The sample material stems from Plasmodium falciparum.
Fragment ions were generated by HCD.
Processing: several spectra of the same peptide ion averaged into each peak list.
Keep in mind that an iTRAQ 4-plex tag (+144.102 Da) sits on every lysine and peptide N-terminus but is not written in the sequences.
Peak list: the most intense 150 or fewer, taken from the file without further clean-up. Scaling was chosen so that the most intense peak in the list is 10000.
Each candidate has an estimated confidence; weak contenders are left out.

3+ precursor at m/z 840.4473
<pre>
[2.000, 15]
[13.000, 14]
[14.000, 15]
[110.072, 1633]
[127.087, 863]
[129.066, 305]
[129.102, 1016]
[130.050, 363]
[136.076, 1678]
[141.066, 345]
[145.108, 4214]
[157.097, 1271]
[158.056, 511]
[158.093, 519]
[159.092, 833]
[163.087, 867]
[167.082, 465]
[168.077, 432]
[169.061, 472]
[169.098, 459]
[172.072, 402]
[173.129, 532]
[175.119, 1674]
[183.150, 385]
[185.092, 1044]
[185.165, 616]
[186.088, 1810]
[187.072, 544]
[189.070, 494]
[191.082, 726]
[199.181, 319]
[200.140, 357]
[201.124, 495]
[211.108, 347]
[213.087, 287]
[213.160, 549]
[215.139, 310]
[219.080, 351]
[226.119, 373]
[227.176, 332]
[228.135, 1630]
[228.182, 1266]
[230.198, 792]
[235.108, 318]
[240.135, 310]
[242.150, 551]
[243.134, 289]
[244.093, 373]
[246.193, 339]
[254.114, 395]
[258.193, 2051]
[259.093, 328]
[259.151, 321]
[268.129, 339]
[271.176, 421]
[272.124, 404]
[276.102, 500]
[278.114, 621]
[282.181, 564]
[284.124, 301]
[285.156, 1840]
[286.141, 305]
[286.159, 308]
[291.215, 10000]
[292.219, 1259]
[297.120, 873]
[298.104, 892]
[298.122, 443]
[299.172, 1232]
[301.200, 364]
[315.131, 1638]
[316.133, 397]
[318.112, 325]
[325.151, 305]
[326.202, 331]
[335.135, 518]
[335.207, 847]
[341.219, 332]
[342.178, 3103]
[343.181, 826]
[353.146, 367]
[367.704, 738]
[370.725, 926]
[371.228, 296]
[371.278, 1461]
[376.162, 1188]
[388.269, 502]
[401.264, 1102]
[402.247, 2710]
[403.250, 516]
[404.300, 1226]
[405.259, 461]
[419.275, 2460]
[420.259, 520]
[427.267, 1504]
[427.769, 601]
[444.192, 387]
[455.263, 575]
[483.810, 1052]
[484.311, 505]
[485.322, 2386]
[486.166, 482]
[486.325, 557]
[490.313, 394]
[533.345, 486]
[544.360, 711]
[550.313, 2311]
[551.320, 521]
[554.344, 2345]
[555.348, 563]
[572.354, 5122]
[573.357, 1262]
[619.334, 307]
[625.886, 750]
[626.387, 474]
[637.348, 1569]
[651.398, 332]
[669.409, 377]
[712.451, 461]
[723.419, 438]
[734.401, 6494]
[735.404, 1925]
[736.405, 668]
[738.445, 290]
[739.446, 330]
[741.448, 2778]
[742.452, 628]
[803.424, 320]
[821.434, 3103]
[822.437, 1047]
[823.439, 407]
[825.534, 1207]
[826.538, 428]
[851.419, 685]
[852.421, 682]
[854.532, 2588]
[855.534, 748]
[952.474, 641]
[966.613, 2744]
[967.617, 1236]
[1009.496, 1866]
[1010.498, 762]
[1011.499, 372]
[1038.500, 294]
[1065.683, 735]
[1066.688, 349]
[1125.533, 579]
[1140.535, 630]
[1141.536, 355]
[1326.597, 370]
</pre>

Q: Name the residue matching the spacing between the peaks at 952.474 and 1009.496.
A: A gap of 57.022 fits glycine (G), residue mass 57.021.

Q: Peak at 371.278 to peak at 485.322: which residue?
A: A gap of 114.044 fits asparagine (N), residue mass 114.043.

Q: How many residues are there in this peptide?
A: The peptide is 21 residues long.

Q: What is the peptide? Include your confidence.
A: LINSPALLVQGEMGMSPSMQK - 99%

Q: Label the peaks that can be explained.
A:
intact tag	145.108
SP-CO internal	157.097
QG-CO internal	158.093
SP-H2O internal	167.082
GE-H2O internal	169.061
PA internal	169.098
SP internal	185.092
LV-CO internal	185.165
QG internal	186.088
GE internal	187.072
MG internal	189.070
MS-CO internal	191.082
LL-CO internal	199.181
IN-CO internal	200.140
LV internal	213.160
MS internal	219.080
LL internal	227.176
IN internal	228.135
a(1)	230.198
SPS-H2O internal	254.114
b(1)	258.193
SPS internal	272.124
GMS internal	276.102
PAL internal	282.181
VQG internal	285.156
VQG internal M+1	286.159
y(1)	291.215
y(1) M+1	292.219
QGE-H2O internal	297.120
MSP-H2O internal	298.122
QGE internal	315.131
MSP internal	316.133
GEM internal	318.112
LVQ internal	341.219
y(5)++	367.704
b(2)	371.278
y(2)-H2O	401.264
y(2)-NH3	402.247
y(2)-NH3 M+1	403.250
y(2)	419.275
PSMQ internal	444.192
b(3)	485.322
b(3) M+1	486.325
a(4)	544.360
y(3)	550.313
y(3) M+1	551.320
b(4)-H2O	554.344
b(4)-H2O M+1	555.348
b(4)	572.354
b(4) M+1	573.357
y(4)-H2O	619.334
y(4)	637.348
b(5)-H2O	651.398
b(5)	669.409
b(6)-NH3	723.419
y(5)	734.401
y(5) M+1	735.404
y(5) M+2	736.405
y(6)-H2O	803.424
y(6)	821.434
y(6) M+1	822.437
y(6) M+2	823.439
y(7)	952.474
b(8)	966.613
b(8) M+1	967.617
y(8)	1009.496
y(8) M+1	1010.498
y(8) M+2	1011.499
b(9)	1065.683
b(9) M+1	1066.688
y(9)	1140.535
y(9) M+1	1141.536
y(11)	1326.597

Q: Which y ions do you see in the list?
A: y1, y2, y3, y4, y5, y6, y7, y8, y9 and y11.

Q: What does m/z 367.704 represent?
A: What appears at m/z 367.704 is y(5)++, namely the last 5 residues (PSMQK), charge 2+.